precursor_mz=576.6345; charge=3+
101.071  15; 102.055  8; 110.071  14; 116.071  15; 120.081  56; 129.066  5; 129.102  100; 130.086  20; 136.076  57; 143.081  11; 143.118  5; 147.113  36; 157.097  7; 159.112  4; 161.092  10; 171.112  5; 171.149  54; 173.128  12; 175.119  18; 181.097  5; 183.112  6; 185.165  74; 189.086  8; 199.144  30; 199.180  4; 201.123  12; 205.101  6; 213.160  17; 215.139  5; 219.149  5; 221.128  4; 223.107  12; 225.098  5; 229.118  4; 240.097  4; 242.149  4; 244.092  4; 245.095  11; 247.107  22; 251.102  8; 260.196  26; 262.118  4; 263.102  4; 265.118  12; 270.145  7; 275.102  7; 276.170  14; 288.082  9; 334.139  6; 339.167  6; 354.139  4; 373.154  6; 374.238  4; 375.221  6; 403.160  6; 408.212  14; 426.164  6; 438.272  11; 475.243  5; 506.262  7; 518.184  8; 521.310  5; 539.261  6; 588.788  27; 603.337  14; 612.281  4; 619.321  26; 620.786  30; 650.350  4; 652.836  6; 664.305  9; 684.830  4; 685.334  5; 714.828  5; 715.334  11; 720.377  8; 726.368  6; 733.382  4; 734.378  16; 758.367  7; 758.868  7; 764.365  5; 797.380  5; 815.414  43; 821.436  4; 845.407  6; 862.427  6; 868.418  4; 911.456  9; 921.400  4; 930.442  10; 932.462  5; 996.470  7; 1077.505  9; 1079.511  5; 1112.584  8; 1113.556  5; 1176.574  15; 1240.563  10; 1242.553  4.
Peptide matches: {"IVFKPM(ox)QAM(ox)EFNIK": "very high"}
Theoretical neutral mass: 1726.8786 Da; Intensity explained: 42%; Bond coverage: 11 of 13; Neutral mass: 1726.882 Da
Fragment assignments: immonium Q 101.071 | immonium E 102.055 | immonium F 120.081 | y(1)-18 129.102 | y(1)-17 130.086 | y(1) 147.113 | a(2) 185.165 | b(2) 213.160 | y(2) 260.196 | internal PM(ox)Q 373.154 | y(3) 374.238 | y(4) 521.310 | y(10)-64^2 588.788 | y(10)-17^2 612.281 | y(10)^2 620.786 | y(5) 650.350 | y(11)-64^2 652.836 | y(11)^2 684.830 | y(11)^2 isotope 685.334 | y(12)-64^2 726.368 | y(6)-64 733.382 | y(12)^2 758.367 | y(12)^2 isotope 758.868 | y(6) 797.380 | y(7) 868.418 | y(8) 996.470 | y(9)-64 1079.511 | y(10)-64 1176.574 | y(10) 1240.563

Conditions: The biological material was derived from Drosophila melanogaster. Enzymatic digestion was performed using trypsin. The fragmentation method was HCD, and the measurements were made on Q Exactive.